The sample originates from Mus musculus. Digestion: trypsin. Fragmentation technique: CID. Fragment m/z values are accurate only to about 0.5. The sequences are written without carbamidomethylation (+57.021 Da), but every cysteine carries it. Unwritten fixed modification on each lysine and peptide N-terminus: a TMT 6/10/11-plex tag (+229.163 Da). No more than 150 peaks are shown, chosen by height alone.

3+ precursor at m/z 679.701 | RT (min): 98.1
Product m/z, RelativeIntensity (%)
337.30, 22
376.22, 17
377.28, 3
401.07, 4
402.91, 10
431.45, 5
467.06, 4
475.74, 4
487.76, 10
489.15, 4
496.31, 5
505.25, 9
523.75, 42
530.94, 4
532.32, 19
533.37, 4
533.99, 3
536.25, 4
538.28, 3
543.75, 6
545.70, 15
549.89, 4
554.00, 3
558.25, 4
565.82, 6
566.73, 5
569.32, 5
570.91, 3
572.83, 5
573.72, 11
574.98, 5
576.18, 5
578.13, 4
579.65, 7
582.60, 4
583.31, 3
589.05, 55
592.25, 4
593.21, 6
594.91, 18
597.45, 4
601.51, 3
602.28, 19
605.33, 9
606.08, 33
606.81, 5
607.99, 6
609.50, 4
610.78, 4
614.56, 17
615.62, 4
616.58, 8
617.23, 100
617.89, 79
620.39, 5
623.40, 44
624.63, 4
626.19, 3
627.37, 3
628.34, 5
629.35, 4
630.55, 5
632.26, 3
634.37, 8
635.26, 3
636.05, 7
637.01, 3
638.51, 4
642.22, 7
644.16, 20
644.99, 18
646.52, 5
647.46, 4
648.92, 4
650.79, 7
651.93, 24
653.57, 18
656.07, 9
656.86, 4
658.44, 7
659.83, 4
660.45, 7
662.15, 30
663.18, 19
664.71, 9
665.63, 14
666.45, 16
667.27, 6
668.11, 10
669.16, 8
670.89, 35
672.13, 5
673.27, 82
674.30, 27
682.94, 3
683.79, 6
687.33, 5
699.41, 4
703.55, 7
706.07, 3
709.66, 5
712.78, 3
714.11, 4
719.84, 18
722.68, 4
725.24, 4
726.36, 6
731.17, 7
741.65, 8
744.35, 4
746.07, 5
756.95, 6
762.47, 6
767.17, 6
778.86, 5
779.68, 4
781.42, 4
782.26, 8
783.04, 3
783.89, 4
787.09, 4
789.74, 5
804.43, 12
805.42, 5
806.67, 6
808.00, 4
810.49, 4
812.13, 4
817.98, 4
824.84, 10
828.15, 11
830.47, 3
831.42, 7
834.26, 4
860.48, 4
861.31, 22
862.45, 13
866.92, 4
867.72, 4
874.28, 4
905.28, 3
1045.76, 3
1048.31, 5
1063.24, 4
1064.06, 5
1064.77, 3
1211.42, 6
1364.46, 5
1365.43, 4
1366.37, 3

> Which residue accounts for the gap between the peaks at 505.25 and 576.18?
Between the peaks lies a gap of 70.93, matching alanine (A), for which the residue mass is 71.04.

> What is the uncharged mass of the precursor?
By the relation M = (m/z − 1.00728) × 3, M is 2036.081 Da.

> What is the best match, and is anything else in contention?
GVDWFASAIGMPAEK - 0.99

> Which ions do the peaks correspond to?
617.23 b10^2+, 673.27 y4, 589.05 b9^2+, 674.30 y4 iso1, 337.30 y4^2+, 861.31 y6, 532.32 b8^2+, 602.28 y10^2+, 376.22 y1, 862.45 y6 iso1, 804.43 y5, 402.91 y5^2+, 487.76 y7^2+ or b7-H2O^2+, 505.25 y2, 576.18 y3, 805.42 y5 iso1, 687.33 b4, 834.26 b5, 377.28 y1 iso1, 905.28 b6

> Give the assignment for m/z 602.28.
m/z: 602.28 | Ion: y10^2+ | Description: the last 10 residues (ASAIGMPAEK), charge 2+

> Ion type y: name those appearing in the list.
y1, y2, y3, y4, y5, y6 and y10.

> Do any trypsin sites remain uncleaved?
No missed cleavages.

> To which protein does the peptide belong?
Major facilitator superfamily domain-containing protein 10 (Mfsd10, Q9D2V8), residues 68 to 82.